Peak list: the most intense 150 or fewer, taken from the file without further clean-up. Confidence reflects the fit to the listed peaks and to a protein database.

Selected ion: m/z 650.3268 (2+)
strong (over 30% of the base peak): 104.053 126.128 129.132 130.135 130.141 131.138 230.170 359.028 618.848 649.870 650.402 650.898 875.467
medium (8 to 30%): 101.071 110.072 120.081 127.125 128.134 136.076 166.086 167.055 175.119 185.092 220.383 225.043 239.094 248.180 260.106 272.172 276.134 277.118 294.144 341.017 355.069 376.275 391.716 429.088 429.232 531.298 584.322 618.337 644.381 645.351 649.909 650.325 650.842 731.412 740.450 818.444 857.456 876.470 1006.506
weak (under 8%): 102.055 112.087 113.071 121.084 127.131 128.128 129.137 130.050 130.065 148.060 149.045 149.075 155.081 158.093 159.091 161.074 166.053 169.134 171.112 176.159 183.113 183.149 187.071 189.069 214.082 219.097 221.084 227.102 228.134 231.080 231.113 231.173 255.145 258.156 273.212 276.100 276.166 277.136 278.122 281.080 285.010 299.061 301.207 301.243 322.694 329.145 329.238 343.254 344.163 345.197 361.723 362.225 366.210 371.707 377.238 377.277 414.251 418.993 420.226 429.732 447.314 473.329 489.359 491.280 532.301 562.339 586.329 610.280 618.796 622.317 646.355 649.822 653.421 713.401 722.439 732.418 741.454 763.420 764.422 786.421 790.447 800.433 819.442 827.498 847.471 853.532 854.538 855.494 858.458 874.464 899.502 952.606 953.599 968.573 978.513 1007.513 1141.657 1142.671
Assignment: (tmt)-VSDLSSGMQF, confident
Monoisotopic mass: 1298.6379 Da
Source protein: Uncharacterized protein (E8L03_09995, A0ABX6NGH8)
Position in protein: 186-195
Protein's organism: Oceanidesulfovibrio marinus
Order taken from the database: S2-D3
Peak labels: 101.071 imm(Q) | 104.053 imm(M) | 120.081 imm(F) | 121.084 imm(F) 13C | 126.128 tag reporter | 127.125 tag reporter | 127.131 tag reporter | 128.128 tag reporter | 128.134 tag reporter | 129.132 tag reporter | 129.137 tag reporter | 130.135 tag reporter | 130.141 tag reporter | 131.138 tag reporter | 166.086 y1 | 230.170 whole tag | 231.173 whole tag 13C | 276.100 SGM internal | 276.134 y2-H2O | 277.118 y2-NH3 | 277.136 y2-H2O 13C | 278.122 y2-NH3 13C | 294.144 y2 | 301.243 a1 | 329.238 b1 | 531.298 b3 | 532.301 b3 13C | 644.381 b4 | 650.325 p^2 | 713.401 b5-H2O | 731.412 b5 | 732.418 b5 13C | 790.447 a6 | 800.433 b6-H2O | 818.444 b6 | 819.442 b6 13C | 847.471 a7 | 857.456 b7-H2O | 858.458 b7-H2O 13C | 875.467 b7 | 876.470 b7 13C | 978.513 a8 | 1006.506 b8 | 1007.513 b8 13C

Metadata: The analysed material came from Oceanidesulfovibrio marinus. Sample conditions: run type: fraction series; strain: CS1; material: cells. Enzyme used for proteolysis: trypsin. Spectra were acquired by HCD fragmentation; the instrument was Q Exactive Plus.